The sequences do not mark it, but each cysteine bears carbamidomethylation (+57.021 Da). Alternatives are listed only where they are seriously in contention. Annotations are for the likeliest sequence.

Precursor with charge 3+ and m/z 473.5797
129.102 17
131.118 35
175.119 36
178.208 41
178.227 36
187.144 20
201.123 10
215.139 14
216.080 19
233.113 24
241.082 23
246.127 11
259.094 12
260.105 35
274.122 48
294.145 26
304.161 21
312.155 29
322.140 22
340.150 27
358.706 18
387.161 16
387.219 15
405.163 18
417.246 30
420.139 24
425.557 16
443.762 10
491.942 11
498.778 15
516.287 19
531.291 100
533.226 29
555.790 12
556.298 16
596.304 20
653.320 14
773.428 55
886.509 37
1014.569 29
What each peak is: 175.119 [y1], 304.161 [y2], 417.246 [y3], 531.291 [y4], 773.428 [y5], 387.219 [y5++], 886.509 [y6], 443.762 [y6++], 1014.569 [y7], 653.320 [y9++], 274.122 [b2], 405.163 [b3], 533.226 [b4], 498.778 [y7-H2O++], 246.127 [a2], 260.105 [int(MQ)], 420.139 [int(CMQ)]
ID: LCMQIK(gg)NLER
Match probability: 0.99
Alternatives: nothing close
Elemental formula: C58H103N19O18S2 | Precursor mass error: +0.2 ppm | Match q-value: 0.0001 | Protein match: Outer dense fiber protein 2 (ODF2, Q5BJF6) | Residues: 363-372 | Taxon: Homo sapiens | Observed mass: 1417.717 Da

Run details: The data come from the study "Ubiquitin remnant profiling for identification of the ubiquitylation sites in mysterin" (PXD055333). In terms of species, the sample is from Homo sapiens. Sample conditions: strain: HEK293T; material: cells; extract: K-ε-GG ubiquitin remnant peptide enrichment. The proteins underwent trypsin digestion. Peptides were fragmented with HCD and the spectra were recorded on Orbitrap Fusion Lumos.